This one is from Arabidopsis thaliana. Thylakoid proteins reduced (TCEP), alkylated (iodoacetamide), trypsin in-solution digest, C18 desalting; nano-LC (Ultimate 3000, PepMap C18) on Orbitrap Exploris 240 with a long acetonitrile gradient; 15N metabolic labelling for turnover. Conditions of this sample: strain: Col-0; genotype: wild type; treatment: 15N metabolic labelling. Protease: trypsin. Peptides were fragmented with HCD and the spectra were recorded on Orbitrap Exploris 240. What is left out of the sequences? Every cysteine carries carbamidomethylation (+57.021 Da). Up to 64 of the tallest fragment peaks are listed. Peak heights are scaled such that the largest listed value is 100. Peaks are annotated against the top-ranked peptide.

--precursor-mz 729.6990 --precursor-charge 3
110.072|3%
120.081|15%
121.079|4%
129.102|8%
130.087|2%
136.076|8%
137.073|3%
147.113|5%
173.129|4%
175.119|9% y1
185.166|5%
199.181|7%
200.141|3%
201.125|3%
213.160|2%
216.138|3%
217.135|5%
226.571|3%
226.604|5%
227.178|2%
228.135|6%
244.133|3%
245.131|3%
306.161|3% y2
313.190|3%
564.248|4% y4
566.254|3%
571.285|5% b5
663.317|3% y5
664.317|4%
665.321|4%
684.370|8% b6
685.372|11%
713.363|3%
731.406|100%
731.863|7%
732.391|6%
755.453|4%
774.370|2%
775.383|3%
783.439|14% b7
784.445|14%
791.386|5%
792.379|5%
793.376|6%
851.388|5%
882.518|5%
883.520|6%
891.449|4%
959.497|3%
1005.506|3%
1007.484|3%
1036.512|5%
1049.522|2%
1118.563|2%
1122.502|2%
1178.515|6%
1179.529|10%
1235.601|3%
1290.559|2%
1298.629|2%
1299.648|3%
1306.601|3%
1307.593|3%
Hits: {"GRLDEIVVQGDDVQVEEMR": "90%"}
Calculated mass: 2186.0637 Da